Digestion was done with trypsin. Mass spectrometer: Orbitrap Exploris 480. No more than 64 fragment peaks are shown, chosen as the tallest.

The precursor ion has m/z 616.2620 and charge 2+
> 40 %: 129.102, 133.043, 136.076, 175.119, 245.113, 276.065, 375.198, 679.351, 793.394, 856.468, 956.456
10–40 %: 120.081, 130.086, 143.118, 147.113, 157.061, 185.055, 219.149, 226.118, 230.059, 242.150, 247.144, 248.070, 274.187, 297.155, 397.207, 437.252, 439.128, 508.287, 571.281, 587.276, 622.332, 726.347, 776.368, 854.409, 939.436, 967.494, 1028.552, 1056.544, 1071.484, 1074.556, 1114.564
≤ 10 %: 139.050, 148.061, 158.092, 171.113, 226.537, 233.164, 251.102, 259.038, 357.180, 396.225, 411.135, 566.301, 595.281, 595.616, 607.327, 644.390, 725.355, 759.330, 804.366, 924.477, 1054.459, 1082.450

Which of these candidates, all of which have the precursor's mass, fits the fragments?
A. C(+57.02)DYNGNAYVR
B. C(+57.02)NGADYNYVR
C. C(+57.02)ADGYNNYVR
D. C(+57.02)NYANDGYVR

Candidate A. Totals of matched b and y ions: 11 for A, 4 for B, 4 for C and 4 for D.

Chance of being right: 99%
Annotated peaks:
  133.04 a1
  136.08 imm. Y
  158.09 y1-NH3
  175.12 y1
  248.07 a2
  274.19 y2
  276.07 b2
  411.14 a3
  437.25 y3
  439.13 b3
  508.29 y4
  622.33 y5
  679.35 y6
  776.37 y7-NH3
  793.39 y7
  939.44 y8-NH3
  956.46 y8
  1054.46 y9-NH3
  1071.48 y9